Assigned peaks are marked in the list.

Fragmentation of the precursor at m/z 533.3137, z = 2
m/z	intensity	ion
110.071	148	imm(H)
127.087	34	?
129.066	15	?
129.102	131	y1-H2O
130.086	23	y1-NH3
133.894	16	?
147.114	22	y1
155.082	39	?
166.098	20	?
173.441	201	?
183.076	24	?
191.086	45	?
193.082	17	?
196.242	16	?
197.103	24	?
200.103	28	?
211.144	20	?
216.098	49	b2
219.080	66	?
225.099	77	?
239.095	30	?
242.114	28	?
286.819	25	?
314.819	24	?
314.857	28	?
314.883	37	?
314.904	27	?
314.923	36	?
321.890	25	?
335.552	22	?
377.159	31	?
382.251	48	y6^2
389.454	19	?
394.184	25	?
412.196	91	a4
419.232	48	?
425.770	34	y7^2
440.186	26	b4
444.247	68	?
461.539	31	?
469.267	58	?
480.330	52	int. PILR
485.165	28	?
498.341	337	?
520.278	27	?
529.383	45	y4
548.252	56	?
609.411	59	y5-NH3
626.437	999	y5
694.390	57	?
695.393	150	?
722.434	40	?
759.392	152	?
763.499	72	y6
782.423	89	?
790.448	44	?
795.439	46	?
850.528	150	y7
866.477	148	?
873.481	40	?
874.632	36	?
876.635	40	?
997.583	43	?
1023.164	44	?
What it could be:
1. TNSHPILRK (prob. 99%)
PTMs: none
Precursor error: +3.5 ppm
Bond coverage: 5 of 8
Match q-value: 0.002
Protein: F-box only protein 11 (FBXO11, Q86XK2)
Species: Homo sapiens
Precursor neutral mass: 1064.613 Da

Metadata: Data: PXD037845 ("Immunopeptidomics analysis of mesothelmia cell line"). Origin (species): Homo sapiens. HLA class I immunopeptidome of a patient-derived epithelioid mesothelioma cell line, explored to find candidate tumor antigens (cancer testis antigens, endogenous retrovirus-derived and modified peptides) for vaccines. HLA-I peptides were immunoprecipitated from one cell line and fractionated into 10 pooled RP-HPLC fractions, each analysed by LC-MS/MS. Digestion: none; peptides measured without protease treatment. Spectra from Orbitrap Fusion.